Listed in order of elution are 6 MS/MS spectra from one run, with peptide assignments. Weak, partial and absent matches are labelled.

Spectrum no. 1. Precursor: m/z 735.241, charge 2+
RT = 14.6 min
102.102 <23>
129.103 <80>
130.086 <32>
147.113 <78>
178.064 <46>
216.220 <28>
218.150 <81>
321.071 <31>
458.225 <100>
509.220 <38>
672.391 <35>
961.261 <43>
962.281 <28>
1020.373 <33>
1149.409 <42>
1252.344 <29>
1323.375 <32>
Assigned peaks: {"y1": 147.113, "y2": 218.150, "y4": 509.220, "y9": 1020.373, "y10": 1149.409, "b2": 321.071, "b8": 961.261, "b10": 1252.344, "b11": 1323.375, "y1-H2O": 129.103, "y1-NH3": 130.086}
Proposed peptide: C(cam)C(cam)ESASEDC(cam)MAK plus a sodium ion in place of a proton (+21.982 Da), site not determined - uncertain

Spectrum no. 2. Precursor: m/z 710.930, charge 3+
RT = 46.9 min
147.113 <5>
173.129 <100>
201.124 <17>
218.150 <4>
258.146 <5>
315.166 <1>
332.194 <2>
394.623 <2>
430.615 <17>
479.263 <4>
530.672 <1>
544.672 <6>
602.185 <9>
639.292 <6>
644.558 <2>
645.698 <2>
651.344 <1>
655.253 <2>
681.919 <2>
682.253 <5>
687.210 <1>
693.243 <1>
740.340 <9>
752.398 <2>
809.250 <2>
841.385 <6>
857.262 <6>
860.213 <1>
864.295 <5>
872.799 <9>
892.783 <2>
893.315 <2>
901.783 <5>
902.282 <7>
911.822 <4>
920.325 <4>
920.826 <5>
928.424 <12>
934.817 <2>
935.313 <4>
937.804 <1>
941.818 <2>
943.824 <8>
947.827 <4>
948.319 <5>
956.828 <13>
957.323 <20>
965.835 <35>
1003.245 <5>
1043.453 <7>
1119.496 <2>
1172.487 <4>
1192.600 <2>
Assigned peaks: {"y1": 147.113, "y2": 218.150, "y3": 332.194, "y4": 479.263, "y5": 639.292, "y6": 740.340, "y7": 841.385, "y8": 928.424, "y9": 1043.453, "y10": 1172.487, "y14++": 872.799, "y16++": 965.835, "y17+++": 681.919, "b2": 201.124, "b3": 258.146, "b7": 860.213, "y3-NH3": 315.166, "y14-NH3++": 864.295, "y16-H2O++": 956.828, "y16-NH3++": 957.323, "a2": 173.129, "y17+++ M+1": 682.253}
Proposed peptide: SLGEC(cam)C(cam)DVEDSTTC(cam)FNAK, carrying a calcium ion in place of two protons (+37.947 Da) at an undetermined site - probable
Source protein: Vitamin D-binding protein (GC, P02774)

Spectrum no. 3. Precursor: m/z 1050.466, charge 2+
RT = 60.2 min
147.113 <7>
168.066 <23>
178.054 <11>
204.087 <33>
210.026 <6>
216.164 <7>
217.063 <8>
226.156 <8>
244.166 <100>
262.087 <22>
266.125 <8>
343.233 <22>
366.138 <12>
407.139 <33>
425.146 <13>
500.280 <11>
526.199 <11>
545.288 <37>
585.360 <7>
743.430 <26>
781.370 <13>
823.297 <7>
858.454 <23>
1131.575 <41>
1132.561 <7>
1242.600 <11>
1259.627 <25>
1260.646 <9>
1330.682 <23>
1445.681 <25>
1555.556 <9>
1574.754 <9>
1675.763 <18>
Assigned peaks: {"y1": 147.113, "y2": 244.166, "y3": 343.233, "y5": 585.360, "y7": 743.430, "y8": 858.454, "y10": 1131.575, "y11": 1259.627, "y12": 1330.682, "y13": 1445.681, "y14": 1574.754, "y15": 1675.763, "b2": 262.087, "b3": 425.146, "b4": 526.199, "y2-H2O": 226.156, "y11-NH3": 1242.600, "b3-H2O": 407.139, "b7-H2O": 823.297}
Proposed peptide: C(pam)SYTEDAQC(cam)IDGTIEVPK - favoured

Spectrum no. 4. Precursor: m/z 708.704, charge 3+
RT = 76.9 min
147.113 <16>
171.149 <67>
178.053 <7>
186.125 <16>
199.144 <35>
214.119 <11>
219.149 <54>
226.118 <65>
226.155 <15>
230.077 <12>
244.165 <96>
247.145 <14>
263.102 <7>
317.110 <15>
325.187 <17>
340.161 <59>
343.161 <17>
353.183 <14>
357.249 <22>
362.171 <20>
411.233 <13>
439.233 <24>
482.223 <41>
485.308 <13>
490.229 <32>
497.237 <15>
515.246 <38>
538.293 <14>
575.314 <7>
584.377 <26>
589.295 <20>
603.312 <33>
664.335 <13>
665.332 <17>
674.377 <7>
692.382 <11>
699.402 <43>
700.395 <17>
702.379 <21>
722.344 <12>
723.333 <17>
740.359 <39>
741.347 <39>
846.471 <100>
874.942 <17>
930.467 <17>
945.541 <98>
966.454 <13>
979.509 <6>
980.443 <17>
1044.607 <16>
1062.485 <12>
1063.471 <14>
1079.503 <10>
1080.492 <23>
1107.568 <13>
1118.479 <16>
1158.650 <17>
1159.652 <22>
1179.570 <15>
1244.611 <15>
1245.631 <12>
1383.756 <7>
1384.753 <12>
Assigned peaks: {"y1": 147.113, "y2": 244.165, "y3": 357.249, "y4": 485.308, "y5": 584.377, "y6": 699.402, "y7": 846.471, "y8": 945.541, "y9": 1044.607, "y10": 1158.650, "y12": 1383.756, "y12++": 692.382, "b2": 199.144, "b5": 515.246, "b7": 741.347, "b9": 966.454, "b10": 1080.492, "b11": 1179.570, "y2-H2O": 226.155, "b5-H2O": 497.237, "b7-H2O": 723.333, "b10-H2O": 1062.485, "b10-NH3": 1063.471, "a2": 171.149, "internal NV-CO": 186.125, "internal NV": 214.119, "internal VF-CO": 219.149, "internal PQ": 226.118, "internal N(deam)N": 230.077, "internal VF": 247.145, "internal FD": 263.102, "internal N(deam)NS": 317.110, "internal PQN": 340.161, "internal DVQ": 343.161, "internal VFD": 362.171, "internal PQNV": 439.233, "internal FDVQ": 490.229, "y10 M+1": 1159.652}
Proposed peptide: VVN(deam)NSPQ(deam)PQNVVFDVQIPK - uncertain; alternatively VVNN(deam)SPQ(deam)PQNVVFDVQIPK - outside chance; alternatively VVN(deam)NSPQPQ(deam)NVVFDVQIPK - outside chance
The doubt is over which residue is modified.
Source protein: Inter-alpha-trypsin inhibitor heavy chain H2 (ITIH2, P19823)

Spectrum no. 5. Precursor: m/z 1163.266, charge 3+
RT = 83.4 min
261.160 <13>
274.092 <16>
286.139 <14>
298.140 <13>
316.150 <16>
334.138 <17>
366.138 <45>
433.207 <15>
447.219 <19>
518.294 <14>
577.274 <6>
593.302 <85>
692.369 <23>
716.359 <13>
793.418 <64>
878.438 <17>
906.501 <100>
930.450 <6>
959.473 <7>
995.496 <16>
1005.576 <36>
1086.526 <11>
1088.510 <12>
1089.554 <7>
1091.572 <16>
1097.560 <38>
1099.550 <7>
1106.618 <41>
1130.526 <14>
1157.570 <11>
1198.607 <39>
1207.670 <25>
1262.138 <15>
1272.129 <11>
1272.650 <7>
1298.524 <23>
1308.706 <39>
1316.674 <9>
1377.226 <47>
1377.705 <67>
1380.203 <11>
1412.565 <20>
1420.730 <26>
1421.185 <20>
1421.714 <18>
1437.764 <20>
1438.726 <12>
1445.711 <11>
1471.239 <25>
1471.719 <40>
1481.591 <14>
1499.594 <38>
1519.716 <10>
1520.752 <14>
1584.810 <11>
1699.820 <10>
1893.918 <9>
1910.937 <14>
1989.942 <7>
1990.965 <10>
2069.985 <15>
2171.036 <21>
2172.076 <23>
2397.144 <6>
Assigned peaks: {"y5": 593.302, "y6": 692.369, "y7": 793.418, "y8": 906.501, "y9": 1005.576, "y10": 1106.618, "y11": 1207.670, "y12": 1308.706, "y13": 1437.764, "y14": 1584.810, "y17": 1910.937, "y19": 2171.036, "y21++": 1198.607, "y22++": 1272.129, "y24++": 1377.226, "y25++": 1420.730, "y26++": 1471.239, "b2": 261.160, "b4": 447.219, "b10": 1091.572, "y17-NH3": 1893.918, "b7-H2O": 716.359, "b26-H2O++": 1438.726, "internal GEV": 286.139, "internal FGE": 334.138, "internal FGEV": 433.207}
Proposed peptide: LFGEVTSPLFPKPYPNN(deam)FETTTVITVPTGYR with an M+1 precursor - uncertain; alternatively LFGEVTSPLFPKPYPN(deam)NFETTTVITVPTGYR with an M+1 precursor - uncertain
Source protein: Complement C1r subcomponent (C1R, P00736)

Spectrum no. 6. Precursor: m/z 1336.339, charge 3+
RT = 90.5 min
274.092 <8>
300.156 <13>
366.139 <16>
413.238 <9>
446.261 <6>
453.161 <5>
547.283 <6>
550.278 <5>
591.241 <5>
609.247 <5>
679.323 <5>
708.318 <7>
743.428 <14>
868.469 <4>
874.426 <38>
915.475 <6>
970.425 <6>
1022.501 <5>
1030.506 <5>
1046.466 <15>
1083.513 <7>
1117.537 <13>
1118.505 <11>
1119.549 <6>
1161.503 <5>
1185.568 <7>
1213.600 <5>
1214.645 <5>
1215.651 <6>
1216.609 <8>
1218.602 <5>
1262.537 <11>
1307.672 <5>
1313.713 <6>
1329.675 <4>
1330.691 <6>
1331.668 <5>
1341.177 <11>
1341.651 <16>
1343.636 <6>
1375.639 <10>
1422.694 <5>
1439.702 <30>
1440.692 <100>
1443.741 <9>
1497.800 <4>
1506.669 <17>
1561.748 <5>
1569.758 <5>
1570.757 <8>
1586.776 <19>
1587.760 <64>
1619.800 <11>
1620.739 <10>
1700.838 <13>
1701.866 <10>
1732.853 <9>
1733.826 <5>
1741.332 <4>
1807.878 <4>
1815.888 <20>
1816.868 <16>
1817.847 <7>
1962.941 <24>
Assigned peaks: {"y5": 547.283, "y8": 874.426, "y10": 1046.466, "y11": 1161.503, "y12": 1262.537, "y13": 1375.639, "y14": 1506.669, "y16": 1732.853, "y25++": 1341.651, "y30++": 1619.800, "y32++": 1741.332, "b3": 300.156, "b4": 413.238, "b8": 868.469, "y13-H2O++": 679.323, "y21-H2O++": 1119.549, "y29-NH3++": 1561.748, "b12-H2O": 1307.672}
Proposed peptide: GIEILN(deam)QVQESLPELSN(deam)HASILIMLTDGDPTEGVTDR - outside chance; alternatively GIEILNQ(deam)VQESLPELSN(deam)HASILIMLTDGDPTEGVTDR - outside chance; alternatively GIEILNQ(deam)VQESLPELSNHASILIMLTDGDPTEGVTDR with an M+1 precursor - outside chance

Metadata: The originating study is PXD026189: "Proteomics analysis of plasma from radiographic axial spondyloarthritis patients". The origin of the sample is Homo sapiens. Sample details: material: depleted plasma; treatment: adalimumab; clinical group: axial spondyloarthritis, non-responder. Peptides were generated by digestion with trypsin. Instrument = Q Exactive HF.